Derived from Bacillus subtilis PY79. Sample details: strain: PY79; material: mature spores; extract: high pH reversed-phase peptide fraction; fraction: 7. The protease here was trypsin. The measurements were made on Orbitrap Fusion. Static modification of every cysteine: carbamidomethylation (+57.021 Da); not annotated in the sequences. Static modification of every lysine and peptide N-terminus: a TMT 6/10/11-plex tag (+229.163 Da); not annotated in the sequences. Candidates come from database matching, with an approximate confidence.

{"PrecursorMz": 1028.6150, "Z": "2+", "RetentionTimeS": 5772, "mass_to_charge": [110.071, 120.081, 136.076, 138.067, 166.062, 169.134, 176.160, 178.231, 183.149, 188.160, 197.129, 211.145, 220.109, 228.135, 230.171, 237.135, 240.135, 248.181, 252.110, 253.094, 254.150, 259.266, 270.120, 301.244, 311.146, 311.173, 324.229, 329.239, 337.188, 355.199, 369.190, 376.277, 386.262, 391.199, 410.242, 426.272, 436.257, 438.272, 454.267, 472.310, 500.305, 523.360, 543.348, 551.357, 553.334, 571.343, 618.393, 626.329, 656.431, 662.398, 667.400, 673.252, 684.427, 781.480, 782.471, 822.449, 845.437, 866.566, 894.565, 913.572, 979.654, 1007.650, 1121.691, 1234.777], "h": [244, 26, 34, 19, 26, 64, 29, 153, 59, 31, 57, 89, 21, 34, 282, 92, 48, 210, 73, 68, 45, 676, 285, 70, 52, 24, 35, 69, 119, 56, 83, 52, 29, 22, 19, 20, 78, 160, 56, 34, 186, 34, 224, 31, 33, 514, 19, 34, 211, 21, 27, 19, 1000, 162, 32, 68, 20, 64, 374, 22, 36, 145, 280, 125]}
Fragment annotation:
110.071	immonium H
169.134	internal PV-CO
183.149	internal LP-CO
197.129	internal PV
211.145	internal LP
228.135	internal IN
230.171	tag ion
237.135	internal VH
252.110	y2-H2O
253.094	y2-NH3
254.150	internal PVG
270.120	y2
301.244	a1
324.229	internal LPL
329.239	b1
355.199	internal PVGT
369.190	y3
386.262	b2
438.272	internal PLIN
454.267	internal PVGTV
472.310	a3
500.305	b3
543.348	a4
551.357	internal PLINI
553.334	b4-H2O
571.343	b4
626.329	y6
656.431	a5
667.400	b5-NH3
684.427	b5
781.480	b6
822.449	y8
866.566	a7
894.565	b7
979.654	a8
1007.650	b8
1121.691	b9
1234.777	b10
Interpretation: VGNALPLINIPVGTVVHN, 99%
Modified residues: only the fixed ones
Calculated monoisotopic mass: 2055.2043 Da
Backbone bonds with an ion: 13 of 17
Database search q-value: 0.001
Source protein: Large ribosomal subunit protein uL2 (rplB, P42919)
Residues the ladder does not order: P11-V12, G13-V15, H17-N18